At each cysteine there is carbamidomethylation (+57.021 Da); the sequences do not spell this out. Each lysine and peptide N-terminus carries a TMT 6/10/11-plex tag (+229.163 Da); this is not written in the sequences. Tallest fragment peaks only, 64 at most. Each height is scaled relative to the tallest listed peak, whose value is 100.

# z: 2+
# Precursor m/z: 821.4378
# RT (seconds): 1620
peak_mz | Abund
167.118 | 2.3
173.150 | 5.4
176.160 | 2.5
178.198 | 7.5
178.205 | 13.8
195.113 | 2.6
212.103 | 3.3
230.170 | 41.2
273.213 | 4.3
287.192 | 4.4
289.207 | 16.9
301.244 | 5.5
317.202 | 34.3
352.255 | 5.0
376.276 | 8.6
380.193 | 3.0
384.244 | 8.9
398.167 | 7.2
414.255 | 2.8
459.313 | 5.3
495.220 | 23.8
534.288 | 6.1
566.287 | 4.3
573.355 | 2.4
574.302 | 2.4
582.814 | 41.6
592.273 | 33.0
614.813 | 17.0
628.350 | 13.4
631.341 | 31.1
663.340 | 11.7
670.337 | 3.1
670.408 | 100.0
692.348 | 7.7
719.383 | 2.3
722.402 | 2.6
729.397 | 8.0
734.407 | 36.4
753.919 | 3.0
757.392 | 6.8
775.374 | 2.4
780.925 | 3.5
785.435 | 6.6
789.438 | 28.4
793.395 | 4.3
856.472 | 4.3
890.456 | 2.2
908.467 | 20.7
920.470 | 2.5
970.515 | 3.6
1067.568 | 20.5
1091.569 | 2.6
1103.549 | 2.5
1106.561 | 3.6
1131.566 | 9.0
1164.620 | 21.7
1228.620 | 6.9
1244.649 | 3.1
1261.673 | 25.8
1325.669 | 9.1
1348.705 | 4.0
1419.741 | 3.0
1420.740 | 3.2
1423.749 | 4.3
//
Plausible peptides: {"SPPPNADPNM(+15.99)K": "very high"}
Mods: oxidation on M10 | Molecular formula: C65[13C]8H118N16[15N]2O22S | Calculated mass: 1640.8598 Da | Measured neutral mass: 1640.861 Da
Peak assignments: y1 at 376.276 | y4 at 734.407 | y6 at 920.470 | y8 at 1131.566 | y8²⁺ at 566.287 | y9 at 1228.620 | y9²⁺ at 614.813 | y10 at 1325.669 | y10²⁺ at 663.340 | b1 at 317.202 | b2 at 414.255 | b5 at 722.402 | b7 at 908.467 | y2-CH4SO at 459.313 | y3-CH4SO at 573.355 | y4-CH4SO at 670.408 | y5-CH4SO at 785.435 | y6-CH4SO at 856.472 | y7-CH4SO at 970.515 | y8-CH4SO at 1067.568 | y8-CH4SO²⁺ at 534.288 | y9-CH4SO at 1164.620 | y9-CH4SO²⁺ at 582.814 | y10-CH4SO at 1261.673 | y10-CH4SO²⁺ at 631.341 | b7-H2O at 890.456 | a1 at 289.207 | precursor-CH4SO²⁺ at 789.438 | internal PPNA at 380.193 | internal PNAD at 398.167 | internal PPNAD at 495.220 | internal PPPNAD at 592.273 | intact tag at 230.170

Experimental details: The sample comes from Mus musculus. Sample conditions: run type: fraction series; material: liver; genotype: Hlcs floxed; time: 24 h fasted; tmt mix: eGFP-injected control and iCre-injected Hlcs liver knockout; fraction: 17. Protease used: trypsin. Note that the data were acquired on Orbitrap Fusion Lumos with HCD fragmentation.